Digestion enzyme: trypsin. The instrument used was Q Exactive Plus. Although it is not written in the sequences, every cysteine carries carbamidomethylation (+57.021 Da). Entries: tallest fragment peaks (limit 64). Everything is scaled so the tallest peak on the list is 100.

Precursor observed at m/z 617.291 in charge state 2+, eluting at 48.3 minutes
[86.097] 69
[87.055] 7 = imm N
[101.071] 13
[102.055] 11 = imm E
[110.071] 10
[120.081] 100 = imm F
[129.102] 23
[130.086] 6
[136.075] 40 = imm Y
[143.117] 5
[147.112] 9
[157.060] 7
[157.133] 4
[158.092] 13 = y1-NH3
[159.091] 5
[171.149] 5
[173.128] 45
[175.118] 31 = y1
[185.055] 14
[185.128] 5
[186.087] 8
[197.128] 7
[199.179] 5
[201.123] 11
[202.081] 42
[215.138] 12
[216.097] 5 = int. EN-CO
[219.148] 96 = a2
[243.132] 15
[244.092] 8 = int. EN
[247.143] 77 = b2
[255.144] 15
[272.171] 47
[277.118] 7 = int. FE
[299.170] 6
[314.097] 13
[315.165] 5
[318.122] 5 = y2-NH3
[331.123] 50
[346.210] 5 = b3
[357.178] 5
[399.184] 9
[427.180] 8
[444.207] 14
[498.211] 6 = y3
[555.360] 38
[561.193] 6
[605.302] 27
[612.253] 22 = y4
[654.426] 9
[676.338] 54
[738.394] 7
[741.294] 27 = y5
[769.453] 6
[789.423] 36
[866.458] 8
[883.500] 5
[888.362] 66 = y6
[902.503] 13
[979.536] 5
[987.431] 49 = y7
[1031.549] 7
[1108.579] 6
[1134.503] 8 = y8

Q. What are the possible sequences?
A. VFVFENYCR
How sure: secure, 99%
Other contenders: none close
Another precursor seems to contribute: TVNALEIELQAQHNLR [z=3] - 201.123 is b2; 315.165 is b3; 738.394 is y6; 866.458 is y7; 979.536 is y8; 1108.579 is y9